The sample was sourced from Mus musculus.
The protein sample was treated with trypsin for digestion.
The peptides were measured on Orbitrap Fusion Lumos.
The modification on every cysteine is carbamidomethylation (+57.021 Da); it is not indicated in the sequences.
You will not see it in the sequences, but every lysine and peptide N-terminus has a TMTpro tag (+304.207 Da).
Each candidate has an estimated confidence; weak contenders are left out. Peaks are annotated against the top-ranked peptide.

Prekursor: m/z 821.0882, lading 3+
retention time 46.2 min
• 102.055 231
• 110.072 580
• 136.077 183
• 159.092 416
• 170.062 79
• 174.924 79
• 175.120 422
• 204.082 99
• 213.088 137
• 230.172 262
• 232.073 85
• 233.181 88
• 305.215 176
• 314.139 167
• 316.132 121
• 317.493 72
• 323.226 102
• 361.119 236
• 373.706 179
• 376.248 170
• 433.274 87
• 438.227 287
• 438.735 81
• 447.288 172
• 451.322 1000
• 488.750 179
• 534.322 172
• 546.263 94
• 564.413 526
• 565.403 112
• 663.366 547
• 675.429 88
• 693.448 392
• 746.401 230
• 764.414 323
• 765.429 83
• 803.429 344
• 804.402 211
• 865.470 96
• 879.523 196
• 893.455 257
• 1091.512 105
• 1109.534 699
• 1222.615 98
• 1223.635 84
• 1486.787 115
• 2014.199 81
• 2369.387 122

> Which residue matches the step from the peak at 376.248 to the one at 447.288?
Gap of 71.040 observed, consistent with residue mass 71.037 for alanine (A).

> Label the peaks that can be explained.
- Imm-E, 102.055
- Imm-W, 159.092
- tag ion, 305.215
- internal EW, 316.132
- internal CAE, 361.119
- b1, 376.248
- b2, 447.288
- y1, 451.322
- b3, 534.322
- b4, 663.366
- y3, 693.448
- b5-H2O, 746.401
- b5, 764.414
- y4, 879.523
- b6, 893.455
- b8-H2O, 1091.512
- b8, 1109.534
- b9, 1222.615

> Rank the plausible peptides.
AASETETDICAEWEIK (confidence 0.99)

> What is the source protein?
Rho GTPase-activating protein 26 (Arhgap26, Q6ZQ82), residues 432 to 447.

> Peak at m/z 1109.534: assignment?
The identity of the m/z 1109.534 peak is b8: the first 8 residues (AASETETD), charge 1+.

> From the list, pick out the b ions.
b1, b2, b3, b4, b5, b6, b8 and b9.